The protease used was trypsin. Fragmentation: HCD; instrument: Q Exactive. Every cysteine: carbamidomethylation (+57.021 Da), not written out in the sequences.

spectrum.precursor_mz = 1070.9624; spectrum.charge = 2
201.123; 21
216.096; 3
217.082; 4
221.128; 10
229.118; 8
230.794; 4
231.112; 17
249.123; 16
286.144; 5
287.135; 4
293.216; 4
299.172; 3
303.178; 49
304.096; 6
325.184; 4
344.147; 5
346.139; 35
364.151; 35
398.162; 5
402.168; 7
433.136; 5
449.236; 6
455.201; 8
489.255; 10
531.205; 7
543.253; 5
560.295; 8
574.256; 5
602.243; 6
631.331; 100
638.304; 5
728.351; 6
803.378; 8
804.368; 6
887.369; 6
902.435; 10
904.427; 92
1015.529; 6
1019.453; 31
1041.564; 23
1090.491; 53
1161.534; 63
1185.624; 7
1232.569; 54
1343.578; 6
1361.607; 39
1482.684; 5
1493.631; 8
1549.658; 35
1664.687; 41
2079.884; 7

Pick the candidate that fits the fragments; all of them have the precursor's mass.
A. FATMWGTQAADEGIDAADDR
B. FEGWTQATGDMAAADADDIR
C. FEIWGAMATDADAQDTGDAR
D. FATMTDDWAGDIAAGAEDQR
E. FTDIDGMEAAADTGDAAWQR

Candidate E.

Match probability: 99%
Interpreted peaks: 201.123 internal DI-CO, 217.082 internal TD, 221.128 a2, 229.118 internal DI, 231.112 b2-H2O, 249.123 b2, 303.178 y2, 304.096 internal DGM, 344.147 internal DID, 346.139 b3-H2O, 364.151 b3, 433.136 internal DGME, 489.255 y3, 560.295 y4, 574.256 b5-H2O, 631.331 y5, 728.351 y6-H2O, 803.378 y7, 904.427 y8, 1019.453 y9, 1090.491 y10, 1161.534 y11, 1232.569 y12, 1361.607 y13, 1549.658 y15, 1664.687 y16